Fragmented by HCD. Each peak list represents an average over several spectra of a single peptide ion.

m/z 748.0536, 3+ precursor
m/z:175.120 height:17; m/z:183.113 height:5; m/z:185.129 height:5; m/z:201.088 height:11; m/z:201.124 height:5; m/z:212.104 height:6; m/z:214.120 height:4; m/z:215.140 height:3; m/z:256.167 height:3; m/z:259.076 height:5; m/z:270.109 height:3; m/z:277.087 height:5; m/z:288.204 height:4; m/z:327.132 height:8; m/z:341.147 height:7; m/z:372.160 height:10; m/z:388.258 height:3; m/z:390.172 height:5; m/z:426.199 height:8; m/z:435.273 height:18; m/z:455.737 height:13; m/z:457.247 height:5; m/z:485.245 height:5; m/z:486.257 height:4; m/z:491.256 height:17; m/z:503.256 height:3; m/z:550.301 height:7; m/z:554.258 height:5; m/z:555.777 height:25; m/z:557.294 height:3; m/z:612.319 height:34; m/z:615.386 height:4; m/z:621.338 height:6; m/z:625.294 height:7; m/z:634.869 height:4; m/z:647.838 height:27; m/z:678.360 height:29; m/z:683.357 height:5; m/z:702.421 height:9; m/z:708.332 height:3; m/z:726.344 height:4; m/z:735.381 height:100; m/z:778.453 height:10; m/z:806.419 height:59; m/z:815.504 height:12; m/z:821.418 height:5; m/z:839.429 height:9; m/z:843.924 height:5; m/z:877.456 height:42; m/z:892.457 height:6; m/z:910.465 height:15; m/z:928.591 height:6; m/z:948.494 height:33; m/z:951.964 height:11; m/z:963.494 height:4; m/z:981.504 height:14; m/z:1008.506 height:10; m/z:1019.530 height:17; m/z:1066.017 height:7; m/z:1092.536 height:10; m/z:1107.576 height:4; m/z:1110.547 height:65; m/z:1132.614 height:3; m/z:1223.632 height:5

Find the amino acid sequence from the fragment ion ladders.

The precursor ion at m/z 748.0536 carries charge 3+, so its neutral mass is 2241.139 Da.

The y ions, taken from the C-terminus, build up from water plus a proton (19.018):
y1 175.120: +156.102 = R
y2 288.204: +113.084 = L/I
y3 435.273: +147.069 = F
y4 550.301: +115.028 = D
y5 621.338: +71.037 = A
y6 678.360: +57.022 = G
y7 735.381: +57.021 = G
y8 806.419: +71.038 = A
y9 877.456: +71.037 = A
y10 948.494: +71.038 = A
y11 1019.530: +71.036 = A
y12 1132.614: +113.084 = L/I
From the last y ion to the whole peptide (MH+): 1109.53 = a gap of unknown composition

b ladder from the N-terminus, baseline proton = 1.007:
b 212.104: +211.097 = a gap, perhaps N + P
b 327.132: +115.028 = D
b 426.199: +99.067 = V
b 554.258: +128.059 = a gap, perhaps Q, or A + G
b 625.294: +71.036 = A
b 726.344: +101.050 = T
b 839.429: +113.085 = L/I
b 910.465: +71.036 = A
b 981.504: +71.039 = A
b 1110.547: +129.043 = E
b 1223.632: +113.085 = L/I

These steps get as far as {211.097}DV{128.059}ATLAAELAAAAGGADFLR, leaving the gaps open. Read L as L or I.

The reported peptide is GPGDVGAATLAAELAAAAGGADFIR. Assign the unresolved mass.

The gap of 211.097 is GPG, calculated 211.096.
The gap of 128.059 is GA, calculated 128.059.
Total: 2241.139 Da calculated, 2241.139 Da from the precursor.

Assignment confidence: secure, 98%
Annotation: y1 (175.120) | y2 (288.204) | y3 (435.273) | y4 (550.301) | y5 (621.338) | y6 (678.360) | y7 (735.381) | y8 (806.419) | y9 (877.456) | y10 (948.494) | y11 (1019.530) | y12 (1132.614) | b3 (212.104) | b4 (327.132) | b5 (426.199) | b7 (554.258) | b8 (625.294) | b9 (726.344) | b10 (839.429) | b11 (910.465) | b12 (981.504) | b13 (1110.547) | b14 (1223.632) | b9-H2O (708.332) | b10-H2O (821.418) | b11-H2O (892.457) | b12-H2O (963.494) | b13-H2O (1092.536) | LA internal (185.129) | AE internal (201.088) | AAA internal (214.120) | TL internal (215.140) | LAA internal (256.167) | PGD internal (270.109)